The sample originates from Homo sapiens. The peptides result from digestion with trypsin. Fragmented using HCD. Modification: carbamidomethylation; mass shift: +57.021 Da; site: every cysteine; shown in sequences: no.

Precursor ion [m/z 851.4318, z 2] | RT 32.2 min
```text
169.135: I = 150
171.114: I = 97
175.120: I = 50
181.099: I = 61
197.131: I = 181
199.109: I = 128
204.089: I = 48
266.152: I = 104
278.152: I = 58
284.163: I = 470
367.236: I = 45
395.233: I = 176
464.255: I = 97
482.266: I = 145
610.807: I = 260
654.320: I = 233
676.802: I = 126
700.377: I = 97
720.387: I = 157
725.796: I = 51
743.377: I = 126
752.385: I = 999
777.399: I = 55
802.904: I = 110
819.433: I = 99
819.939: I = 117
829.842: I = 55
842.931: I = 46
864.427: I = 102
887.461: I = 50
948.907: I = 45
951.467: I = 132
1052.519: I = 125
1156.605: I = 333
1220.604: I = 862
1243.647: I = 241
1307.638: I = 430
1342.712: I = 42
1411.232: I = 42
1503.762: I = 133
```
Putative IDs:
- PTPVSPATSSASTM(ox)PVR | 0.99
Mods: oxidation on M14 | Elemental formula: C71H120N20O26S | Theoretical neutral mass: 1700.8403 Da | Precursor error: +5.1 ppm | Share of listed intensity explained: 93% | Bonds covered: 9 of 16 | Source protein: Tumor necrosis factor receptor superfamily member 8 (TNFRSF8, P28908) | Species: Homo sapiens | Neutral mass: 1700.849 Da
Assigned peaks: [(752.385, "y15^2+"), (1220.604, "y12"), (284.163, "internal PVS"), (1307.638, "y13"), (1156.605, "y12-CH4SO"), (610.807, "y12^2+"), (1243.647, "y13-CH4SO"), (654.320, "y13^2+"), (197.131, "internal PV"), (395.233, "b4"), (720.387, "y15-CH4SO^2+"), (169.135, "internal PV-CO"), (482.266, "b5"), (1503.762, "y15"), (951.467, "y9"), (199.109, "b2"), (743.377, "y15-H2O^2+"), (1052.519, "y10"), (819.939, "parent-CH4SO^2+ isotope"), (802.904, "y16^2+"), (266.152, "internal PVS-H2O"), (864.427, "y8"), (819.433, "parent-CH4SO^2+"), (171.114, "a2"), (464.255, "b5-H2O"), (181.099, "b2-H2O"), (278.152, "b3-H2O"), (777.399, "y7"), (175.120, "y1"), (887.461, "y9-CH4SO"), (842.931, "parent-NH3^2+"), (367.236, "a4"), (1342.712, "y14-CH4SO")]